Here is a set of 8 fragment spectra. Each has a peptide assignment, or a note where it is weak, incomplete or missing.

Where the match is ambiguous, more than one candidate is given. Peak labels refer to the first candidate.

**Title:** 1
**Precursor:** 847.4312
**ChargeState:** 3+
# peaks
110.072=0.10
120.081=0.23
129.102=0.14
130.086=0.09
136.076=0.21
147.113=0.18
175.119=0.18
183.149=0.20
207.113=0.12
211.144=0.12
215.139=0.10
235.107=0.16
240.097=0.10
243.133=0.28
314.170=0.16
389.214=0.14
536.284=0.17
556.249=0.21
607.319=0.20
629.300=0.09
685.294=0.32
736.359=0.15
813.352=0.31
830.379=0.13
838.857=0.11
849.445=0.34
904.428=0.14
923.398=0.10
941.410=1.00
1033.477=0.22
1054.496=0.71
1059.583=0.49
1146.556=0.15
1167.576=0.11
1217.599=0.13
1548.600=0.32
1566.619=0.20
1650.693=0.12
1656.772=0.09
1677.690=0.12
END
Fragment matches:
147.113  y1 +K
389.214  y4 +GNA
536.284  y5 +F
607.319  y6 +A
736.359  y7 +E
849.445  y8 +L
1059.583  y10 +PI
556.249  b4
685.294  b5 +E
813.352  b6 +Q
941.410  b7 +Q
1054.496  b8 +I
1167.576  b9 +L
129.102  y1-H2O
130.086  y1-NH3
923.398  b7-H2O
183.149  PI-CO internal
211.144  PI internal
215.139  IE-CO internal
243.133  IE internal
314.170  LEA internal
110.072  imm(H)
120.081  imm(F)
Plausible peptides:
  HSW[+31.9898]IEQQILEANPILEAFGNAK, probable
PTMs: dioxidation on W3; Precursor neutral mass: 2539.272 Da; Stretches of unproven order: H1-I4, E10-N12, P13-I14, G19-A21

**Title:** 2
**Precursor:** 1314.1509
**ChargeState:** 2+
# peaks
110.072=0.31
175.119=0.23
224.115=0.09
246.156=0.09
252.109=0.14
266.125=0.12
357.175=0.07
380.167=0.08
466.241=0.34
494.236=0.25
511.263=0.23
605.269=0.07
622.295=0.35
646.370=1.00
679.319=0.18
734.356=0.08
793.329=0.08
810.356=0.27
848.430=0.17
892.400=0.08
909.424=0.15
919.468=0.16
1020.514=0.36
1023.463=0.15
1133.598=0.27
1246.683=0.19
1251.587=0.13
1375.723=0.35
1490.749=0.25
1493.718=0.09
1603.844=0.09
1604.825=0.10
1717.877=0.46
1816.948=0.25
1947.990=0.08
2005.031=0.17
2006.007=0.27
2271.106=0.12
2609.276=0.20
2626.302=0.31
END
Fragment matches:
175.119  y1 +R
246.156  y2 +A
646.370  y6
848.430  y8 +SD
919.468  y9 +A
1020.514  y10 +T
1133.598  y11 +I
1246.683  y12 +I
1375.723  y13 +E
1490.749  y14 +D
1603.844  y15 +L
1717.877  y16 +N
1816.948  y17 +V
1947.990  y18 +M
357.175  b3 +IEN
494.236  b4 +H
622.295  b5 +Q
679.319  b6 +G
810.356  b7 +M
909.424  b8 +V
1023.463  b9 +N
1251.587  b11 +LD
1493.718  b13 +EI
605.269  b5-NH3
793.329  b7-NH3
892.400  b8-NH3
466.241  a4
2626.302  precursor
224.115  NH-CO internal
252.109  NH internal
266.125  HQ internal
380.167  NHQ internal
110.072  imm(H)
Plausible peptides:
  IENHQGMVNLDEIITASDGIMVAR via the M+1 peak, secure
PTMs: none; Protein match: Pyruvate kinase (LOC118281561, A0A2H1V6Z8); Position in protein: 276-299; Precursor neutral mass: 2626.287 Da (M+1 peak); Stretches of unproven order: I1-N3, S17-D18, G19-V22

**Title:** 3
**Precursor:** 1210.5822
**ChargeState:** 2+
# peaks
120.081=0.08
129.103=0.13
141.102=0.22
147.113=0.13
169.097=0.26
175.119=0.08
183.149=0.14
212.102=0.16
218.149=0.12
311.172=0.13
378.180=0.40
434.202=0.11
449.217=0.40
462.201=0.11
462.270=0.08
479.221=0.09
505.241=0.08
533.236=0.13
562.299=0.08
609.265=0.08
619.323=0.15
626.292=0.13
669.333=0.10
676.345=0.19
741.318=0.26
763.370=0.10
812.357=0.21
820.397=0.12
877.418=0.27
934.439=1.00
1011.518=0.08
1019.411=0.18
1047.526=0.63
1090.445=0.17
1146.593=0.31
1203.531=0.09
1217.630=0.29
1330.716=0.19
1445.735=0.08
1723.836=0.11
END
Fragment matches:
147.113  y1 +K
218.149  y2 +A
378.180  y3 +C[+57.0215]
449.217  y4 +A
562.299  y5 +L
619.323  y6 +G
676.345  y7 +G
763.370  y8 +S
820.397  y9 +G
877.418  y10 +G
934.439  y11 +G
1047.526  y12 +I
1146.593  y13 +V
1217.630  y14 +A
1330.716  y15 +L
1445.735  y16 +D
1723.836  y18 +DY
169.097  b2 +AP
812.357  b8
1090.445  b10 +YD
1203.531  b11 +L
129.103  y1-H2O
533.236  b6-NH3
141.102  a2
479.221  PID[-18.0106]GN internal
626.292  PID[-18.0106]GNF internal
120.081  imm(F)
Plausible peptides:
  APID[-18.0106]GNFDYDLAVIGGGSGGLAC[+57.0215]AK, probable
PTMs: dehydration on D4 and carbamidomethylation on C23; Precursor neutral mass: 2419.150 Da; Stretches of unproven order: A1-P2, I3-F7

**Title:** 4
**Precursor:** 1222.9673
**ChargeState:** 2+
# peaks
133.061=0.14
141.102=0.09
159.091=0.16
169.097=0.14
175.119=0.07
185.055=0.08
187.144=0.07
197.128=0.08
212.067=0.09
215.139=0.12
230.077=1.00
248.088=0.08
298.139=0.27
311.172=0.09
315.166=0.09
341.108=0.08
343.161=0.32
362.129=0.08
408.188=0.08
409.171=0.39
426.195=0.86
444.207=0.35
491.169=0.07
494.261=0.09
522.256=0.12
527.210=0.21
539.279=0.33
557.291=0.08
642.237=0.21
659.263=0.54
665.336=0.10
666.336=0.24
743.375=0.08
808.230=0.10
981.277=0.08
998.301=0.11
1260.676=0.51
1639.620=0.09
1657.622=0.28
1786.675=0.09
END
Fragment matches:
133.061  y1 +N
248.088  y2 +D
362.129  y4 +GG
491.169  y5 +E
659.263  y7 +PA
230.077  b2 +DN
343.161  b3 +L
444.207  b4 +T
557.291  b5 +L
743.375  b6 +W
1657.622  b15
1786.675  b16 +E
642.237  y7-NH3
212.067  b2-H2O
426.195  b4-H2O
539.279  b5-H2O
1639.620  b15-H2O
315.166  a3
141.102  PA-CO internal
169.097  PA internal
187.144  LT-CO internal
197.128  LT-H2O internal
215.139  LT internal
298.139  EPA internal
527.210  PAEGGD internal
159.091  imm(W)
Plausible peptides:
  DNLTLWTSDTQGDGDEPAEGGDN with a calcium ion in place of two protons (+37.947 Da) (unlocalised), probable
Precursor neutral mass: 2443.920 Da

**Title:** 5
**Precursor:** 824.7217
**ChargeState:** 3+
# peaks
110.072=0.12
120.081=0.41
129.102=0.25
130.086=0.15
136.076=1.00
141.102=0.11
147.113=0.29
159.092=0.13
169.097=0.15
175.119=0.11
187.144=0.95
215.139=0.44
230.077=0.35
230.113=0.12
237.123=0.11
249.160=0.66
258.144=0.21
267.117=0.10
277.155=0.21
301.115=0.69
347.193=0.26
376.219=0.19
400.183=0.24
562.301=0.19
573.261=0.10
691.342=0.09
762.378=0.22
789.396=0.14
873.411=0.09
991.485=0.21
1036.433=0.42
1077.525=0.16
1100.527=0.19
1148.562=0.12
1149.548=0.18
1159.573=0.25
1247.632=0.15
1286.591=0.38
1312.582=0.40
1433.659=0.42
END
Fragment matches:
147.113  y1 +K
376.219  y3 +TQ
562.301  y4 +W
691.342  y5 +E
762.378  y6 +A
991.485  y8 +TQ
1159.573  y10 +PA
277.155  b2 +YL
1312.582  b11
129.102  y1-H2O
130.086  y1-NH3
258.144  y2-NH3
873.411  y7-NH3
249.160  a2
141.102  PA-CO internal
169.097  PA internal
230.113  TQ internal
120.081  imm(F)
136.076  imm(Y)
159.092  imm(W)
Plausible peptides:
  YLSVDRNSFN[+0.9840]DPATQAEWTQK via the M+1 peak, uncertain
  YLSVDRN[+0.9840]SFNDPATQAEWTQK via the M+1 peak, outside chance
Precursor neutral mass: 2471.143 Da (M+1 peak)

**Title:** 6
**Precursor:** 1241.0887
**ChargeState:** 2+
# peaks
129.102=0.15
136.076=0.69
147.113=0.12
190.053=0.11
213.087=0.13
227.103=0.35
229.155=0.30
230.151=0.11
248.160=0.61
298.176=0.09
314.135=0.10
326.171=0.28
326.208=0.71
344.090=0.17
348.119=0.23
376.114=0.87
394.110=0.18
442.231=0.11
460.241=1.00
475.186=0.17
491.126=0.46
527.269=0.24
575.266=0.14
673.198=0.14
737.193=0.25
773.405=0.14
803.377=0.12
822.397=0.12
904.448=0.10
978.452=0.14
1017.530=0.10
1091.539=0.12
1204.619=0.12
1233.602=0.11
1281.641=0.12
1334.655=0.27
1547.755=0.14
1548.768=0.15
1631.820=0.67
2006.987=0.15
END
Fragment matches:
147.113  y1 +K
248.160  y2 +T
460.241  y4 +PD
575.266  y5 +D
803.377  y7 +EV
1281.641  y11
2006.987  y18
376.114  b3 +DN[-17.0265]Y
475.186  b4 +V
129.102  y1-H2O
230.151  y2-H2O
442.231  y4-H2O
348.119  a3
213.087  DP internal
227.103  PE internal
314.135  PDT internal
326.171  VPE internal
136.076  imm(Y)
Plausible peptides:
  DN[-17.0265]YVPEVSALEHDIIEVDPDTK, uncertain
Precursor neutral mass: 2480.163 Da

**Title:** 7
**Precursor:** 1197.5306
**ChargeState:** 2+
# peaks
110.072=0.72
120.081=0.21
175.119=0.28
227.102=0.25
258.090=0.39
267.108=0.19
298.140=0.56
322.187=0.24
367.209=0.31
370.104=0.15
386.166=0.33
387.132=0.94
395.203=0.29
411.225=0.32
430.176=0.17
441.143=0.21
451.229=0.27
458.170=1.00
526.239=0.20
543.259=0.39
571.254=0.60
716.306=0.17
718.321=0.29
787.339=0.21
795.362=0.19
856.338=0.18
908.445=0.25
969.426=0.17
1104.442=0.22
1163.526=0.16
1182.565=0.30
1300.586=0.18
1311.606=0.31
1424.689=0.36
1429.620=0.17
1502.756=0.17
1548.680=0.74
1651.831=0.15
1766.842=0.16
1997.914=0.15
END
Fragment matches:
386.166  y3 +HET
716.306  y6 +C[+57.0215]GI
787.339  y7 +A
1104.442  y10 +GME
1548.680  y14
258.090  b2 +C[+57.0215]P
387.132  b3 +E
458.170  b4 +A
571.254  b5 +L
718.321  b6 +F
430.176  a4
543.259  a5
227.102  PE internal
267.108  HE internal
298.140  PEA internal
411.225  PEAL internal
110.072  imm(H)
120.081  imm(F)
Plausible peptides:
  C[+57.0215]PEALFQPSFLGMEAC[+57.0215]GIHET, secure
PTMs: carbamidomethylation on C1 and carbamidomethylation on C16; Precursor neutral mass: 2393.047 Da; Peptide ends: one end was not made by the enzyme; Stretches of unproven order: C1-P2, P8-L11, G12-E14, C16-I18, H19-T21

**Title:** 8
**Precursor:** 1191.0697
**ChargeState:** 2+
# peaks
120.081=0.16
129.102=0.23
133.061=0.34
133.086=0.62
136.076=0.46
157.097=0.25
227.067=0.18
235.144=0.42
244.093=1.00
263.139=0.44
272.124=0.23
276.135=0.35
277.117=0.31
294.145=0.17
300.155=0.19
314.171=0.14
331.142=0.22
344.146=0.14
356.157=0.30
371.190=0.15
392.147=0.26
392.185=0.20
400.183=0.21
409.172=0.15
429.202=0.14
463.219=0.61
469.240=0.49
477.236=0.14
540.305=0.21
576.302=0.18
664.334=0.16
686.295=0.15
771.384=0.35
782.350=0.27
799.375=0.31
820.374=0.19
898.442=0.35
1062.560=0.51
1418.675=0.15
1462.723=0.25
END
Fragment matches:
294.145  y2 +QF
409.172  y3 +D
664.334  y6 +VGV
1462.723  y14
263.139  b2 +YV
392.185  b3 +E
463.219  b4 +A
576.302  b5 +I
820.374  b7 +ED
276.135  y2-H2O
277.117  y2-NH3
392.147  y3-NH3
235.144  a2
272.124  GVD internal
300.155  VEA internal
314.171  EAI internal
331.142  IC[+57.0215]G internal
344.146  EDV internal
356.157  PSGN internal
371.190  VGVD internal
400.183  GVDQ internal
429.202  AIED internal
469.240  PSGNI internal
120.081  imm(F)
136.076  imm(Y)
Plausible peptides:
  YVEAIEDVPSGNIC[+57.0215]GLVGVDQF, probable
PTMs: carbamidomethylation on C14; Precursor neutral mass: 2380.125 Da; Peptide ends: one end was not made by the enzyme; Stretches of unproven order: Y1-V2, E6-D7, P9-L16, V17-V19, Q21-F22

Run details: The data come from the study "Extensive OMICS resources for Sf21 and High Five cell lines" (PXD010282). The study covers Spodoptera frugiperda and Trichoplusia ni. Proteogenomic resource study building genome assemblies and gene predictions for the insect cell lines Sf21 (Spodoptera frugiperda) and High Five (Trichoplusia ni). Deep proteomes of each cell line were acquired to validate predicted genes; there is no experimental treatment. Proteolytic enzyme: trypsin. Fragments with a clear isotope pattern were recalculated as singly charged ions.